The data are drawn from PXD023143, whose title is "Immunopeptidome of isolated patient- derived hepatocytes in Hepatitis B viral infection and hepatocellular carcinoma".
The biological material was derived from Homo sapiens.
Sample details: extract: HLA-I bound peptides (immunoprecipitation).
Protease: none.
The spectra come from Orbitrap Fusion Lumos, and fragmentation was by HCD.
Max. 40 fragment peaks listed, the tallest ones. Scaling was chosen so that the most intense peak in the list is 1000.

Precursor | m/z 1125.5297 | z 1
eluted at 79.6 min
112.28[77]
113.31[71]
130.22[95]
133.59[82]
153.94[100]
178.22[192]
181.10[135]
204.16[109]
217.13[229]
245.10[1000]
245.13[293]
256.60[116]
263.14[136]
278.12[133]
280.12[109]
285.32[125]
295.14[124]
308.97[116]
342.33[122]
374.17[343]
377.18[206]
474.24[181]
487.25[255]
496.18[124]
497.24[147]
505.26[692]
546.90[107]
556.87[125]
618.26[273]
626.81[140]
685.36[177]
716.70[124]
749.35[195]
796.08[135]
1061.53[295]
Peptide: VYNPM[Oxidation]PFEL
ID confidence: very strong, 99%
Modifications: oxidation on M5; Monoisotopic mass: 1124.5212 Da; Precursor error: +1.1 ppm; Intensity explained: 40%; Backbone bonds with an ion: 4 of 8; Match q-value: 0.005; Protein's organism: Homo sapiens
Peaks accounted for:
ion	m/z
b2	263.14
PFE internal	374.17
b3	377.18
b4	474.24
y4-H2O	487.25
y4	505.26
PM[Oxidation]PFE internal	618.26
y6-CH4SO	685.36
y6	749.35
precursor-CH4SO	1061.53